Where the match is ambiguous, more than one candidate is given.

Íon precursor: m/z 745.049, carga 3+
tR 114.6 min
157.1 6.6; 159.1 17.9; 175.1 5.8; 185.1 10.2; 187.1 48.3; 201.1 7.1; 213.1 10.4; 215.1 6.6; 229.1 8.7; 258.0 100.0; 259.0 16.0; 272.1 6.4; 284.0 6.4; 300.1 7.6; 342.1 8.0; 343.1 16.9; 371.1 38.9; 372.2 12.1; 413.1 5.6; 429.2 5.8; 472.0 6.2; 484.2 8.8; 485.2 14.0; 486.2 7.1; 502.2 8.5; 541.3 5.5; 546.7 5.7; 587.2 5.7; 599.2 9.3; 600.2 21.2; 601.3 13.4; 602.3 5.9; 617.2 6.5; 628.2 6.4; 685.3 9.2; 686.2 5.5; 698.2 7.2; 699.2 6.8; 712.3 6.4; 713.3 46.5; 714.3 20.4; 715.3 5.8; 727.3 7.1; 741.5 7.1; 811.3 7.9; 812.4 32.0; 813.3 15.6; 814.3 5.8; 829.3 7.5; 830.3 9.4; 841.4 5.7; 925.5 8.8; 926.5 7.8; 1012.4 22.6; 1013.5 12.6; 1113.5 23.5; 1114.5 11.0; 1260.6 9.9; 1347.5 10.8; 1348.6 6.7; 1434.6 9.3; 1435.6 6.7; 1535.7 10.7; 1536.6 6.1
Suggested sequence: unassigned
Neutral mass: 2232.125 Da

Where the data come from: Sample: Homo sapiens. Sample details: material: skeletal muscle biopsy; clinical group: healthy (no neuromuscular disorder); extract: whole tissue protein lysate, tryptic digest. Protein digestion was performed with trypsin. MS2 spectra: HCD, acquired on Orbitrap Fusion Lumos. Fragments were measured at unit resolution, so match them within 0.5 m/z.